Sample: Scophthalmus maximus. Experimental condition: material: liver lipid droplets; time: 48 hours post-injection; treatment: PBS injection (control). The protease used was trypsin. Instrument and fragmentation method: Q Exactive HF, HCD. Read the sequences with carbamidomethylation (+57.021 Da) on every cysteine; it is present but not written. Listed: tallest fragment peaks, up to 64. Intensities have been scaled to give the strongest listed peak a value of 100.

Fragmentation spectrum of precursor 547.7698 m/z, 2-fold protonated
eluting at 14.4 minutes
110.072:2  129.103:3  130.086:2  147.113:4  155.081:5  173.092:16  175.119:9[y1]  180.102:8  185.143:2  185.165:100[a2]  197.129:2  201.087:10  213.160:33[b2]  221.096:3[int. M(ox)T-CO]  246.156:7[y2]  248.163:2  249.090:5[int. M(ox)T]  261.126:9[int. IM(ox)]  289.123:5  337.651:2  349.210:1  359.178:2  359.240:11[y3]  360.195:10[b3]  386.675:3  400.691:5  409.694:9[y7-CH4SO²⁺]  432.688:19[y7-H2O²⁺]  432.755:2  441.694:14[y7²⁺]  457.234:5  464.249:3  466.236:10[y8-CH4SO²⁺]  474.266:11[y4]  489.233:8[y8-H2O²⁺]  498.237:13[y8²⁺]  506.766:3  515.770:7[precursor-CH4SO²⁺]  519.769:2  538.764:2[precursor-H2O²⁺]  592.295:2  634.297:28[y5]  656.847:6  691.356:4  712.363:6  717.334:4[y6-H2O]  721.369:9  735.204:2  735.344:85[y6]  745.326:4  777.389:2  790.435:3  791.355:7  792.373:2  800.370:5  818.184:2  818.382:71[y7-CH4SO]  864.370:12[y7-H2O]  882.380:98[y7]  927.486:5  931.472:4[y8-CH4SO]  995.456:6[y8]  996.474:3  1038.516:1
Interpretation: VIM(ox)TCDLAR - very high
Formula: C44H79N13O15S2; Precursor error: -0.9 ppm; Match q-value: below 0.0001; Measured neutral mass: 1093.525 Da
Probable second peptide in the scan: AEEGSLQHVVNETTK (3+, m/z 547.94): y1 147.11, b2 201.09, y2 248.16, y3 349.21, y5 592.30, y7 790.44, y8 927.49